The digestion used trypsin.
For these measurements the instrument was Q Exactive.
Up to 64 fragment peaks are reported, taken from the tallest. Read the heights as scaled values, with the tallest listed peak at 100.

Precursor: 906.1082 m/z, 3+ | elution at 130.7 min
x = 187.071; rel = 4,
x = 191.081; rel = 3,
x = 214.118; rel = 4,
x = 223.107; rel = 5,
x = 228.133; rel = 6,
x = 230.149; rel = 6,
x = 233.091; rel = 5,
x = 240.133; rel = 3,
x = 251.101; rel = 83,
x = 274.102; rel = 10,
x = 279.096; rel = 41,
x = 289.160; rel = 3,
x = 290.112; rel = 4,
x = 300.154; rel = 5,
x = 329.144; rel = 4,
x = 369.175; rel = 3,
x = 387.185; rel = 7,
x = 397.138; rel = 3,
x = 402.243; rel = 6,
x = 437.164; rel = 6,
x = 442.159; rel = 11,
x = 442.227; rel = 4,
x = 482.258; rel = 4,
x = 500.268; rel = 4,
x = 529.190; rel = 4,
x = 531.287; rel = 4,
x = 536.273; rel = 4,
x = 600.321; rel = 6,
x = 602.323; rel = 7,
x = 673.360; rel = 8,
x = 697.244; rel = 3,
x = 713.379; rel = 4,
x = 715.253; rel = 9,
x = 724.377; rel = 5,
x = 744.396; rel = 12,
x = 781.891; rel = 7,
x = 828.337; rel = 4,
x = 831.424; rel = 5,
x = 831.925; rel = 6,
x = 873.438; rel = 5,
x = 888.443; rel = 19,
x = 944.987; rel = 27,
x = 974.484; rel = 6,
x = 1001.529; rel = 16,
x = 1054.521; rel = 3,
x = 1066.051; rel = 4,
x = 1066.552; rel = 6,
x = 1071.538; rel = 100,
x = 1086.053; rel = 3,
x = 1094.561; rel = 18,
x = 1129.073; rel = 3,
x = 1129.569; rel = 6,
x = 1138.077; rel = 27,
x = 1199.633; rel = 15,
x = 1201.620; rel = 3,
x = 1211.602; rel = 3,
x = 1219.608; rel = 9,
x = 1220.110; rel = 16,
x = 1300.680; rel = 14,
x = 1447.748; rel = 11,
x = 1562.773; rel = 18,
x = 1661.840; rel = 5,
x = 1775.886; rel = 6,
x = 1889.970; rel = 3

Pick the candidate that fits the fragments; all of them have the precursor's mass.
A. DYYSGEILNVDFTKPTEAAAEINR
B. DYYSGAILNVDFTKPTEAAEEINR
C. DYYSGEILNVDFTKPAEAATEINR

Answer: A, DYYSGEILNVDFTKPTEAAAEINR. Matches among the b and y ions: 32 for A, 11 for B and 28 for C.

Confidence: 99%
Explained peaks: int(GE) 187.071 | int(NV) 214.118 | int(LN) 228.133 | int(TK) 230.149 | a2 251.101 | int(SGE) 274.102 | b2 279.096 | y2 289.160 | int(GEI) 300.154 | int(NVD) 329.144 | int(SGEI) 387.185 | y3 402.243 | int(YSGE) 437.164 | b3 442.159 | int(LNVD) 442.227 | b4 529.190 | y4 531.287 | y10^2 536.273 | y11^2 600.321 | y5 602.323 | y6 673.360 | b6-18 697.244 | b6 715.253 | y13^2 724.377 | y7 744.396 | y14^2 781.891 | b7 828.337 | y15^2 831.424 | y15^2 isotope 831.925 | y8 873.438 | y16^2 888.443 | y17^2 944.987 | y9 974.484 | y18^2 1001.529 | y10-17 1054.521 | y19^2 1066.051 | y19^2 isotope 1066.552 | y10 1071.538 | y20-17^2 1086.053 | y20^2 1094.561 | y21-18^2 1129.073 | y21-17^2 1129.569 | y21^2 1138.077 | y11 1199.633 | y22^2 1219.608 | y22^2 isotope 1220.110 | y12 1300.680 | y13 1447.748 | y14 1562.773 | y15 1661.840 | y16 1775.886